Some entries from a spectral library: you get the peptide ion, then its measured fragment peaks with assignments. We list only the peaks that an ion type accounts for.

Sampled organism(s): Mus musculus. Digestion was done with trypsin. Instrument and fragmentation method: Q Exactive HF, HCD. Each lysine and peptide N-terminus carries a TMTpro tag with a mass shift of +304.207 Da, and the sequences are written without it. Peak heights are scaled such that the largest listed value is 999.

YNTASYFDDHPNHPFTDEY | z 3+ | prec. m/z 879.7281
	110.0722,999 = immonium H
	120.0817,239 = immonium F
	136.0765,733 = immonium Y
	182.0823,124 = y1
	217.0829,230 = int TD
	217.1346,316 = int PF-28
	235.1202,139 = int HP
	245.0784,104 = int DE
	245.1295,270 = int PF
	253.0944,77 = int DH
	293.1147,130 = y2-18
	305.2158,89 = whole tag
	328.1673,50 = int PFT-18
	346.1264,44 = int TDE
	346.1780,120 = int PFT
	349.1632,181 = int HPN
	368.1222,46 = int DDH
	378.1321,52 = int FDD
	440.2858,48 = a1
	461.2050,250 = int PFTD
	468.2802,275 = b1
	486.2257,79 = int HPNH
	582.3238,314 = b2
	590.2493,108 = int PFTDE
	655.3781,86 = a3
	665.3620,131 = b3-18
	683.3723,287 = b3
	726.4172,38 = a4
	754.4091,264 = b4
	759.8489,123 = b10^2
	771.3244,126 = y6
	813.4488,49 = a5
	823.4329,213 = b5-18
	841.4423,365 = b5
	865.3970,122 = b12^2
	933.9264,93 = b13^2
	934.4276,132 = b13^2 13C
	976.5107,54 = a6
	986.4973,36 = b6-18
	1004.5065,108 = b6
	1266.6046,107 = b8
	1381.6298,229 = b9
	1518.6892,94 = b10
Assignment confidence: 0.99